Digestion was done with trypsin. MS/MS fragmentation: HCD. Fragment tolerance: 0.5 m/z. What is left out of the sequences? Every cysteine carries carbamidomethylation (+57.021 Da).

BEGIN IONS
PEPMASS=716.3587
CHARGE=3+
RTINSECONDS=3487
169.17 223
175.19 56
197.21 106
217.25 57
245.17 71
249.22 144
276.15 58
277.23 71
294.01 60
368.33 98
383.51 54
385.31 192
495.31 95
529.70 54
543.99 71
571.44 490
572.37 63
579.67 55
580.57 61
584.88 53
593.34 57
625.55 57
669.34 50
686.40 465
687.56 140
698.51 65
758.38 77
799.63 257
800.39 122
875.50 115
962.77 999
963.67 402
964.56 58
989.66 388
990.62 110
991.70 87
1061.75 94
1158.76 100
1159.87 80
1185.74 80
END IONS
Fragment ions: 175.19 -> y1 +R; 385.31 -> y3 +PI; 571.44 -> y5 +GE; 686.40 -> y6 +D; 799.63 -> y7 +L; 962.77 -> y8 +Y; 1061.75 -> y9 +V; 1158.76 -> y10 +P; 875.50 -> b9; 989.66 -> b10 +N; 495.31 -> b10^2; 543.99 -> b11^2 +P; 1185.74 -> b12 +V; 593.34 -> b12^2; 368.33 -> y3-17; 197.21 -> b2-18; 572.37 -> y5 13C; 687.56 -> y6 13C; 963.67 -> y8 13C; 990.62 -> b10 13C; 1159.87 -> y10 13C
Sequences that fit:
1. VDKDTTGSANPVYLDGEPIR, highly likely, 90%
Elemental formula: C92H147N25O34; Mass error: +0.0 ppm; Share of listed intensity explained: 75%; Backbone bonds with an ion: 9 of 19; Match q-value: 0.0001; Protein: S-layer-like array-related protein (DR_1185, Q9RV45); Location: 42-61; Species: Deinococcus radiodurans